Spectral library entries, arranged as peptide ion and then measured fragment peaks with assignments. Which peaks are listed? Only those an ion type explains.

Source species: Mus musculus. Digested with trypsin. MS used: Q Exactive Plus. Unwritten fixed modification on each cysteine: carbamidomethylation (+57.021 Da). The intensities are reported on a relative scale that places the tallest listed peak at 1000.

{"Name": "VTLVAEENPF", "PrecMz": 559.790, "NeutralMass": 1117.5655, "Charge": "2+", "peak_list": [[84.045, 13, "Imm-E-18"], [86.097, 322, "Imm-L/I"], [87.055, 41, "Imm-N"], [102.055, 34, "Imm-E"], [120.081, 63, "Imm-F"], [166.086, 16, "y1"], [171.112, 24, "internal-VA"], [173.091, 13, "internal-AE-28"], [173.128, 144, "a2"], [183.113, 105, "b2-18"], [185.164, 63, "internal-LV-28"], [187.143, 43, "internal-TL-28"], [201.087, 73, "internal-AE"], [201.123, 167, "b2"], [212.103, 13, "internal-NP"], [213.159, 52, "internal-LV"], [215.139, 56, "internal-TL"], [226.082, 12, "internal-EN-18"], [244.091, 18, "internal-EN"], [263.138, 1000, "y2"], [296.196, 292, "b3-18"], [300.154, 42, "internal-VAE"], [314.206, 145, "b3"], [330.127, 39, "internal-AEE"], [355.124, 18, "internal-EEN-18"], [373.134, 20, "internal-EEN"], [377.181, 42, "y3"], [385.279, 42, "a4"], [413.276, 21, "b4"], [429.195, 19, "internal-VAEE"], [444.170, 44, "internal-AEEN"], [484.311, 13, "b5"], [742.395, 14, "b7"]]}
How sure: 99%